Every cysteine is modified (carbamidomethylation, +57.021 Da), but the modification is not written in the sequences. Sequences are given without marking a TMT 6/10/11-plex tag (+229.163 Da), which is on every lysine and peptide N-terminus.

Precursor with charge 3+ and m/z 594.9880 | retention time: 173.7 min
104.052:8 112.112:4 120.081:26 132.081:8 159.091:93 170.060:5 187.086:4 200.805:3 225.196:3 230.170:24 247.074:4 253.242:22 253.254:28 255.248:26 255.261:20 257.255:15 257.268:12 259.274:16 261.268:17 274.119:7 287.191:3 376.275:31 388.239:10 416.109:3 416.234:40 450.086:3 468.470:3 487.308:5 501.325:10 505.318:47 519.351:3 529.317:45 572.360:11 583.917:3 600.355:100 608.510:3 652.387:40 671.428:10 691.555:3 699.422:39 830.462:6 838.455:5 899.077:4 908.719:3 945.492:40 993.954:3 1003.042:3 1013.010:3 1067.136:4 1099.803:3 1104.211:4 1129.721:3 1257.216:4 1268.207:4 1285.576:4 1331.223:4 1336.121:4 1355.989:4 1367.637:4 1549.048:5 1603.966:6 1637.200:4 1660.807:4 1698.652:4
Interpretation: GEIAVMDWFEK
Reliability: 99%
Alternative assignments: none
Modifications: only the fixed ones; Mass error: -0.3 ppm; Matched intensity: 67%; Bond coverage: 10 of 10; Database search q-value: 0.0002; Measured neutral mass: 1781.942 Da; Stretches of unproven order: none
Explained peaks: 104.052: M immonium; 120.081: F immonium; 159.091: W immonium; 230.170: cleaved tag; 247.074: int. MD; 287.191: b1; 376.275: y1; 388.239: a2; 416.234: b2; 487.308: y2-H2O; 501.325: a3; 505.318: y2; 529.317: b3; 572.360: a4; 600.355: b4; 652.387: y3; 671.428: a5; 699.422: b5; 830.462: b6; 945.492: b7

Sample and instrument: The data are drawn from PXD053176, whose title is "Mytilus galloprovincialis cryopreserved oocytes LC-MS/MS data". The sample material stems from Mytilus galloprovincialis. Conditions of this sample: material: oocytes; multiplexed conditions: seawater control, DMSO 1.5 M, ethylene glycol 1.5 M, each cryoprotectant with flash freezing or monitored slow freezing; fraction: 5. The proteins underwent trypsin digestion. The instrument used was LTQ Orbitrap Elite.